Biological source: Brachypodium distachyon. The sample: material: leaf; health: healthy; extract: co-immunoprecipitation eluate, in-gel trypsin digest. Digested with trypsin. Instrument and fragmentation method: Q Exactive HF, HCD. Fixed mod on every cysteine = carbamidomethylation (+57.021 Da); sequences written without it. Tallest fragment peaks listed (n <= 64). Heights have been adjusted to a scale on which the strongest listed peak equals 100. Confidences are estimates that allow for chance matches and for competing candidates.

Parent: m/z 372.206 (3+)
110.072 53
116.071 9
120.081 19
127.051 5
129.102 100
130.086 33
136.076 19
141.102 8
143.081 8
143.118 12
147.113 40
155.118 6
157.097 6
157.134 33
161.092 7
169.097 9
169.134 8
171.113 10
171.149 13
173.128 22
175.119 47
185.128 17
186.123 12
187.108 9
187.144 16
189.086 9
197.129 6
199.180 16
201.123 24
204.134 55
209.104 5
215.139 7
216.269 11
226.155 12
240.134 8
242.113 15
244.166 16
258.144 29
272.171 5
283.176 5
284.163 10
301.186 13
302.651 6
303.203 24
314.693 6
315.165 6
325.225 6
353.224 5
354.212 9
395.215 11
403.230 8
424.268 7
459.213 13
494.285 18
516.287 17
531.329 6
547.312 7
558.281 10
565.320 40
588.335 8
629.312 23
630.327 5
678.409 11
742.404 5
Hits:
#1 LASTIAVHM[Oxidation]R	firm, 99%
PTMs: oxidation on M9; Matched intensity: 30%; Cleavages seen: 6 of 9; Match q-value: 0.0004; Taxon: Brachypodium distachyon; Observed mass: 1113.596 Da; Residues whose order the peaks leave open: L1-A2, S3-T4, H8-M9
Peak assignments:
110.07	imm H
175.12	y1
565.32	y5-64
157.13	a2
629.31	y5
494.29	y4-64
185.13	b2
244.17	a3
459.21	y3
395.22	y3-64
678.41	y6-64
558.28	y4
315.17	y5^2+
742.40	y6